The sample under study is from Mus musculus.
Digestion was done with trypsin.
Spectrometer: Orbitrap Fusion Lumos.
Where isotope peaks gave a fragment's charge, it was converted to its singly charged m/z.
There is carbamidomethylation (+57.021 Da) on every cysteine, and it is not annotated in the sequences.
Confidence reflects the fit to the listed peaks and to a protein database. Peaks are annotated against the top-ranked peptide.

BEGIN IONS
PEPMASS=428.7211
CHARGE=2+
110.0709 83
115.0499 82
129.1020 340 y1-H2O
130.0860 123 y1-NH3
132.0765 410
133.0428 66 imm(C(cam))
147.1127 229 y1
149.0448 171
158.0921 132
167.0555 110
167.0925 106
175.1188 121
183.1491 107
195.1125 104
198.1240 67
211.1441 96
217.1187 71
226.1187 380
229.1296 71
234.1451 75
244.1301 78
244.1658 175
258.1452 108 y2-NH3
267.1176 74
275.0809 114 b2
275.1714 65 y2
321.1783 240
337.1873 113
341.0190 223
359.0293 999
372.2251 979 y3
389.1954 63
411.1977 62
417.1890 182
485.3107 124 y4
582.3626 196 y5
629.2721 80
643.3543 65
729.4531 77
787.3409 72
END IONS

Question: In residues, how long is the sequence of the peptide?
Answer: The peptide has 7 residues.

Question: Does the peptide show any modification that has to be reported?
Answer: No, nothing to report.

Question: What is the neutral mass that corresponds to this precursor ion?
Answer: 855.428 Da, which is the difference m/z − 1.00728 multiplied by 2.

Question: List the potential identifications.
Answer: NCPLPQK [confident, 99%]

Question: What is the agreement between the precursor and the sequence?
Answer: Calc. m/z 428.7209, error +0.4 ppm.

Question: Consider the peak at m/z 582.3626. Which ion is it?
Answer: m/z 582.3626: y5, the last 5 residues (PLPQK), charge 1+.

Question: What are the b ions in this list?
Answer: b2.